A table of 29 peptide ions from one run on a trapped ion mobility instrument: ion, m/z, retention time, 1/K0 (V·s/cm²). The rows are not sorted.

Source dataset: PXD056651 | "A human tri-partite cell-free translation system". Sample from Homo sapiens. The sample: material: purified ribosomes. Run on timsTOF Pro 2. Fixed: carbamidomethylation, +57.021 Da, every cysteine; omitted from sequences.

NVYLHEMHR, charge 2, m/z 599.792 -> 1/K0 0.901, RT 19.7 min
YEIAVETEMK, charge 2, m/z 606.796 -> 1/K0 0.933, RT 54.2 min
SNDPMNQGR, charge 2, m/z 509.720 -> 1/K0 0.794, RT 11.6 min
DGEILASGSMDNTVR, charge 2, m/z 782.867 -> 1/K0 1.013, RT 54.0 min
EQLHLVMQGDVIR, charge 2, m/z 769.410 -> 1/K0 1.051, RT 63.8 min
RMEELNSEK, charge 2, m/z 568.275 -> 1/K0 0.855, RT 11.5 min
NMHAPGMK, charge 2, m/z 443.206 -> 1/K0 0.801, RT 13.9 min
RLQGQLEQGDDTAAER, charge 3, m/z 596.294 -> 1/K0 0.822, RT 21.4 min
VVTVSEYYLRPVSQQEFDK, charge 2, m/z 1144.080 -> 1/K0 1.284, RT 71.1 min
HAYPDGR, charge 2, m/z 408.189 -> 1/K0 0.779, RT 9.0 min
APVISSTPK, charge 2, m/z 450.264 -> 1/K0 0.817, RT 24.3 min
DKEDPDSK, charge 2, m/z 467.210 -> 1/K0 0.762, RT 1.3 min
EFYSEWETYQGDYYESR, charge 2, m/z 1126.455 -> 1/K0 1.189, RT 76.4 min
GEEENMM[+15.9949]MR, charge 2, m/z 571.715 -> 1/K0 0.854, RT 17.7 min
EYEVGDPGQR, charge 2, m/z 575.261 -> 1/K0 0.851, RT 23.4 min
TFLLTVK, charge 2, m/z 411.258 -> 1/K0 0.753, RT 64.9 min
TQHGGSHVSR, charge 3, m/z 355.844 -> 1/K0 0.701, RT 0.0 min
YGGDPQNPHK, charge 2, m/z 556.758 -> 1/K0 0.831, RT 9.1 min
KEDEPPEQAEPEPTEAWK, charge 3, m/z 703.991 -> 1/K0 0.912, RT 42.1 min
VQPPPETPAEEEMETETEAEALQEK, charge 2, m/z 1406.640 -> 1/K0 1.329, RT 71.8 min
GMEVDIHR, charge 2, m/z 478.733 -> 1/K0 0.806, RT 27.3 min
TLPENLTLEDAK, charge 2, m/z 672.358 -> 1/K0 0.953, RT 60.4 min
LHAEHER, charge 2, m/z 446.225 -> 1/K0 0.786, RT 2.5 min
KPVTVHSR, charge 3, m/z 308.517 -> 1/K0 0.666, RT 6.8 min
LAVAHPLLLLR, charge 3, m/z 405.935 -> 1/K0 0.815, RT 75.4 min
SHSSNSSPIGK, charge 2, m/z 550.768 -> 1/K0 0.844, RT 8.9 min
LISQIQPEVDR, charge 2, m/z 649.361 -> 1/K0 0.938, RT 50.6 min
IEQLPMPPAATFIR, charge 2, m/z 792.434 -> 1/K0 1.017, RT 93.5 min
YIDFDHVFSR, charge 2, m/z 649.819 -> 1/K0 0.951, RT 72.3 min